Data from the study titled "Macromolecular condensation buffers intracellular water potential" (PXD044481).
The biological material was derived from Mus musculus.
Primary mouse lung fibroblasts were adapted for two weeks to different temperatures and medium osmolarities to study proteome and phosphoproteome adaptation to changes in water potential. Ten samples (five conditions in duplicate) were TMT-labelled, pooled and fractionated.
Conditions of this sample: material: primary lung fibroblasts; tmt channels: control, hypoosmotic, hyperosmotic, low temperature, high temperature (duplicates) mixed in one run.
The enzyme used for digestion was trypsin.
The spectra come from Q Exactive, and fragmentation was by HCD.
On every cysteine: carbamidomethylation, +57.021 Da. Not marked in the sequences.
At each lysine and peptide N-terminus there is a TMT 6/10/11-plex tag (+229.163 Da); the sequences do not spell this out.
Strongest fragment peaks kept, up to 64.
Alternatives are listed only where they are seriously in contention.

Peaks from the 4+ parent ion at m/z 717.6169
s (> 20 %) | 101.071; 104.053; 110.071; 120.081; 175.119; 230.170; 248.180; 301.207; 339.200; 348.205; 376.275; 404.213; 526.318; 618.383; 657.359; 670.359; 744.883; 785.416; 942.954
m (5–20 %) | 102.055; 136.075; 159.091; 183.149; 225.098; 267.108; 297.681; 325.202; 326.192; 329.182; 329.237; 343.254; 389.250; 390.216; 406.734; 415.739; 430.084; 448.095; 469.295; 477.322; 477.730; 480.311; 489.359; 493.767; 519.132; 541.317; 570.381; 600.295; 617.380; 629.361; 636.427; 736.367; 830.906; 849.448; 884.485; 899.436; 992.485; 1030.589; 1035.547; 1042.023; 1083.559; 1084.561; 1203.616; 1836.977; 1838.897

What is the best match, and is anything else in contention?
#1 APAGMQVVSHGDERPAWLMSETLR (prob. 0.99)

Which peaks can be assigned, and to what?
101.071 (Q immonium) | 102.055 (E immonium) | 104.053 (M immonium) | 110.071 (H immonium) | 159.091 (W immonium) | 175.119 (y1) | 225.098 (internal SH) | 230.170 (whole tag) | 301.207 (b1) | 389.250 (y3) | 469.295 (b3) | 526.318 (b4) | 629.361 (a5) | 657.359 (b5) | 736.367 (y6) | 744.883 (y12^2) | 785.416 (b6) | 830.906 (y14^2) | 849.448 (y7) | 884.485 (b7) | 899.436 (y15^2) | 942.954 (y16^2) | 992.485 (y17^2) | 1042.023 (y18^2) | 1203.616 (y10)

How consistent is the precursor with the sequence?
m/z (calc) = 717.6178; error = -1.3 ppm.